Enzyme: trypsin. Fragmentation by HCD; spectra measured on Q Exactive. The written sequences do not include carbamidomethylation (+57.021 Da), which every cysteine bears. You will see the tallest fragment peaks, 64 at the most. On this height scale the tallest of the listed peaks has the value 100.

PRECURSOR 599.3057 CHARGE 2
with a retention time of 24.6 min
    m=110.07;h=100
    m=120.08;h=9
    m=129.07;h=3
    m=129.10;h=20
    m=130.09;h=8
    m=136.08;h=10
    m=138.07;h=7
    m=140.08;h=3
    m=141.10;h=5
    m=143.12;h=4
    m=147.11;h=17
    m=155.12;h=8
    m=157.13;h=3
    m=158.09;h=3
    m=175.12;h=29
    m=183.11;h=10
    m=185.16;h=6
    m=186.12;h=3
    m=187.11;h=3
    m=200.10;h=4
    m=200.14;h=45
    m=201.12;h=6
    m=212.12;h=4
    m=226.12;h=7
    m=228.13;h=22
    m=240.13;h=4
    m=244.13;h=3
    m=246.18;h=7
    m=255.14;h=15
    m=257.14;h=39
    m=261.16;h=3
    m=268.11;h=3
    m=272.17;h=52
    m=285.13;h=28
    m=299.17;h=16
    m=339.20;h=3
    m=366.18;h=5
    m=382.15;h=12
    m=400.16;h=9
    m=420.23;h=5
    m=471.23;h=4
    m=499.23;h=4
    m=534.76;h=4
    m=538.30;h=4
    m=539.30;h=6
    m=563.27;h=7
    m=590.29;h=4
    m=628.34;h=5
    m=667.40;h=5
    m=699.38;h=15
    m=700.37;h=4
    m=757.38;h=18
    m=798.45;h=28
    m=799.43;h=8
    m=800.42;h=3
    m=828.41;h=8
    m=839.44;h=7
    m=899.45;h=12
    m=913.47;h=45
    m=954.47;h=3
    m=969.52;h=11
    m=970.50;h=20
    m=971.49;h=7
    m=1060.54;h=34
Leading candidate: HFDVAQVEPR
Probability: 99%
Other possibilities: none found
Error: +2.5 ppm
Share of listed intensity explained: 64%
Bond coverage: 7 of 9
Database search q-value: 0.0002
Observed mass: 1196.597 Da
Order not shown by the fragments: Q6-E8
Peak identities: 110.07 (imm. H); 120.08 (imm. F); 158.09 (y1-NH3); 175.12 (y1); 200.10 (internal AQ); 200.14 (internal QV-CO); 228.13 (internal QV); 255.14 (y2-NH3); 257.14 (a2); 272.17 (y2); 285.13 (b2); 299.17 (internal VAQ); 382.15 (b3-H2O); 400.16 (b3); 471.23 (a4); 499.23 (b4); 590.29 (p-H2O++); 628.34 (y5); 699.38 (y6); 798.45 (y7); 913.47 (y8); 1060.54 (y9)